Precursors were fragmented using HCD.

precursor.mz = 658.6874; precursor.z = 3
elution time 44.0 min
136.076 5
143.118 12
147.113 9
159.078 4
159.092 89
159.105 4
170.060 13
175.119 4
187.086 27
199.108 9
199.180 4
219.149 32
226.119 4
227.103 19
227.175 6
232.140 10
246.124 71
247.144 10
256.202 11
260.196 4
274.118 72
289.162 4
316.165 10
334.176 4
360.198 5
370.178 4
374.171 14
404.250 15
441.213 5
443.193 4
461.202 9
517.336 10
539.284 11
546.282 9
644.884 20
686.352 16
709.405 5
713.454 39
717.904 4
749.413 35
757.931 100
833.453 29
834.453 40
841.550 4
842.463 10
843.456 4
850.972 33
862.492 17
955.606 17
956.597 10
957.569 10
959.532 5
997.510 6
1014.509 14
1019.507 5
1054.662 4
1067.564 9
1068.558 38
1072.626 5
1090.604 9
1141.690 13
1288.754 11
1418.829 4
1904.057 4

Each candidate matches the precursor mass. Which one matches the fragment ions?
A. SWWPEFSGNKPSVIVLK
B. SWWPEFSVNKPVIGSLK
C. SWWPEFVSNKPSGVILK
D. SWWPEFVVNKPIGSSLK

The answer is B.

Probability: 99%
Fragment annotation:
- y1, 147.11
- imm(W), 159.09
- int PE-CO, 199.11
- int PE, 227.10
- a2, 246.12
- y2, 260.20
- b2, 274.12
- int FSV-H2O, 316.17
- int FSV, 334.18
- int PEF, 374.17
- y4, 404.25
- int PEFS, 461.20
- y5, 517.34
- y12(2+), 644.88
- y13(2+), 709.41
- y7, 713.45
- y14-NH3(2+), 749.41
- y14(2+), 757.93
- y8, 841.55
- y15-NH3(2+), 842.46
- y15(2+), 850.97
- y10, 1054.66
- y11, 1141.69
- y12, 1288.75